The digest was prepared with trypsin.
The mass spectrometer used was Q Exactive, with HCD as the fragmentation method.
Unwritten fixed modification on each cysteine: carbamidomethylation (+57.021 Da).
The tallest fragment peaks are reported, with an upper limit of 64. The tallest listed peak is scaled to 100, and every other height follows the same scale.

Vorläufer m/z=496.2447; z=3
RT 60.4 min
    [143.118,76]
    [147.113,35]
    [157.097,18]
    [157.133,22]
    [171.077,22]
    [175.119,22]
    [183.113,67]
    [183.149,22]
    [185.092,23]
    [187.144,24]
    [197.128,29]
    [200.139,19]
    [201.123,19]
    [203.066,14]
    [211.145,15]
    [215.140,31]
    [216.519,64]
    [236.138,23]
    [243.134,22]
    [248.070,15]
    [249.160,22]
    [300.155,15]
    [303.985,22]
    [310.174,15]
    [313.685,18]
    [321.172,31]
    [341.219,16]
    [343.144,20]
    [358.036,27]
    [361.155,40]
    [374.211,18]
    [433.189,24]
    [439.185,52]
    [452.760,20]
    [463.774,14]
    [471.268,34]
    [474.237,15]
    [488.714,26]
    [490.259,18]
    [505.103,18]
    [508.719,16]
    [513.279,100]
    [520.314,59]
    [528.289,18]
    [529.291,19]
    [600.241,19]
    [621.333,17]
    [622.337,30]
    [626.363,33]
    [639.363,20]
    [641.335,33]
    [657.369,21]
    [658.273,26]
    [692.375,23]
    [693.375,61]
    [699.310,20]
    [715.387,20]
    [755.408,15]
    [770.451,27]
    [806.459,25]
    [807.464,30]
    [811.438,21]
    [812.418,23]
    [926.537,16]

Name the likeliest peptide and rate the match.
CSLLEEELGATHK - 99%

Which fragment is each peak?
147.113 = y1 | 248.070 = b2 | 313.685 = y6++ | 343.144 = b3-H2O | 361.155 = b3 | 474.237 = b4 | 513.279 = y5 | 626.363 = y6 | 755.408 = y7

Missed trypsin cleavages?
No, none.

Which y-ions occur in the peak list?
y1, y5, y6 and y7.

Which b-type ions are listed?
b2, b3 and b4.

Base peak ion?
Identity of m/z 513.279: y5 - the last 5 residues (GATHK), charge 1+.